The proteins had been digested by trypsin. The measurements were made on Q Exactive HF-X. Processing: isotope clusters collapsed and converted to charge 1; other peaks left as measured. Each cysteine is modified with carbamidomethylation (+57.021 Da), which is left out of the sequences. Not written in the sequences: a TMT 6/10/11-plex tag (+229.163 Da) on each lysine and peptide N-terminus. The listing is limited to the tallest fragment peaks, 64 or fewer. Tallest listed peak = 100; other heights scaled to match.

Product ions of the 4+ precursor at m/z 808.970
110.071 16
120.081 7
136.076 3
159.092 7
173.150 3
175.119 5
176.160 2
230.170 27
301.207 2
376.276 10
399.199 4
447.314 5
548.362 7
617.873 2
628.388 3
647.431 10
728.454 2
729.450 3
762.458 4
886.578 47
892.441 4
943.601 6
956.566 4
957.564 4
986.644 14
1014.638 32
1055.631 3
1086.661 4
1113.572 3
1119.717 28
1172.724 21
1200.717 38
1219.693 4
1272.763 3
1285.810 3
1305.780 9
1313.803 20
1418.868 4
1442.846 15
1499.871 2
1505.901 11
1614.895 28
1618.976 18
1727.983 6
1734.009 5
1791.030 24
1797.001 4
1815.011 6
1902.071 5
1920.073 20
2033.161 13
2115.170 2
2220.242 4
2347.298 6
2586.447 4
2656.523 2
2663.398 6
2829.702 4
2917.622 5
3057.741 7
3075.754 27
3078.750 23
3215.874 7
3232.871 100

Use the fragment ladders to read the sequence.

Since the precursor at m/z 808.970 has charge 4+, its neutral mass is 3231.851 Da.

Series: y; read from: C-terminus; start: water plus a proton (19.018):
y1 376.276: +357.258 = K(+229.16)
y2 447.314: +71.038 = A
y3 548.362: +101.048 = T
y4 647.431: +99.069 = V
y5 762.458: +115.027 = D
y6 1119.717: +357.259 = K(+229.16)
y? 1305.780: +186.063 = tentatively W, or A + D, or E + G, order unknown
y? 1418.868: +113.088 = L/I
y? 1505.901: +87.033 = S
y? 1618.976: +113.075 = L/I
y? 1734.009: +115.033 = D
y? 1791.030: +57.021 = G
y? 1920.073: +129.043 = E
y? 2033.161: +113.088 = L/I
y? 2347.298: +314.137 = tentatively Q + W, order unknown
Intact peptide (MH+) less the final y ion: 885.56 = a gap that this step does not resolve

The b-ion series, read from the N-terminus, with a start of 1.007 (one proton):
b1 301.207: +300.200 = A with the terminal +229.16
b? 886.578: +585.371 = a gap that this step does not resolve
b? 943.601: +57.023 = G
b? 1014.638: +71.037 = A
b? 1200.717: +186.079 = W
b? 1313.803: +113.086 = L/I
b? 1442.846: +129.043 = E
b? 1499.871: +57.025 = G
b? 1614.895: +115.024 = D
b? 1727.983: +113.088 = L/I
b? 1815.011: +87.028 = S
b? 2586.447: +771.436 = a gap that this step does not resolve

Partial sequence: A(585.371 Da)GAWLEGDLSL(186.063 Da)KDVTAK. Each L may be isoleucine.

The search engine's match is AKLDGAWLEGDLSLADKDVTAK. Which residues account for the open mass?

K(+229.16)LD accounts for the 585.371 gap (calc. 585.369).
AD accounts for the 186.063 gap (calc. 186.064).
Whole peptide: calculated 3231.853 Da, measured 3231.851.

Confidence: very high
Fragment assignments: 376.276 (y1) | 447.314 (y2) | 548.362 (y3) | 647.431 (y4) | 762.458 (y5) | 1119.717 (y6) | 617.873 (y7++) | 1305.780 (y8) | 1418.868 (y9) | 1505.901 (y10) | 1618.976 (y11) | 1734.009 (y12) | 1791.030 (y13) | 1920.073 (y14) | 2033.161 (y15) | 2347.298 (y18) | 301.207 (b1) | 886.578 (b4) | 943.601 (b5) | 1014.638 (b6) | 1200.717 (b7) | 1313.803 (b8) | 1442.846 (b9) | 1499.871 (b10) | 1614.895 (b11) | 1727.983 (b12) | 1815.011 (b13) | 2586.447 (b18) | 1902.071 (y14-H2O) | 1797.001 (b13-H2O) | 986.644 (a6) | 1172.724 (a7) | 1285.810 (a8) | 3232.871 (prec) | 159.092 (Imm-W) | 230.170 (intact tag)